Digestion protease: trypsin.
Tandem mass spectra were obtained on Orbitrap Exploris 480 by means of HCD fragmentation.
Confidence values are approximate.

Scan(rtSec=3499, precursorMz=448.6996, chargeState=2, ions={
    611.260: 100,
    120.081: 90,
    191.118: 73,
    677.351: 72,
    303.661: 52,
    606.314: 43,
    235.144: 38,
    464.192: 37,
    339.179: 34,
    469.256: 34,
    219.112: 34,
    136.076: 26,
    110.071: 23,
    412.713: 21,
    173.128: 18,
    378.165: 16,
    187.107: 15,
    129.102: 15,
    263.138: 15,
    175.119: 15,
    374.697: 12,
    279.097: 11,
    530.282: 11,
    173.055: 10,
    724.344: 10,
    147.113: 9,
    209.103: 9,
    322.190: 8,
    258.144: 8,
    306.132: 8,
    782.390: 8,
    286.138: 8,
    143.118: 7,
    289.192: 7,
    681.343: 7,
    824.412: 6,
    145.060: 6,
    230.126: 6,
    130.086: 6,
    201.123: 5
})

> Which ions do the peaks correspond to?
175.119 y1 +R | 464.192 y3 +C[Carbamidomethyl]E | 611.260 y4 +F | 306.132 y4^2 | 724.344 y5 +L | 173.055 b2 +DG | 286.138 b3 +L | 145.060 a2 | 258.144 a3 | 120.081 Imm-F

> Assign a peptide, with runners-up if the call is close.
DGLFC[Carbamidomethyl]ER, highly likely, 95%

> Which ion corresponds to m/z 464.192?
The identity of the m/z 464.192 peak is y3: the last 3 residues (CER), charge 1+.

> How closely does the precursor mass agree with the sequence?
Compared with the calculated m/z (448.7002), the error amounts to -1.3 ppm.

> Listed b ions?
b2 and b3.

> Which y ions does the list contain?
y1, y3, y4 and y5.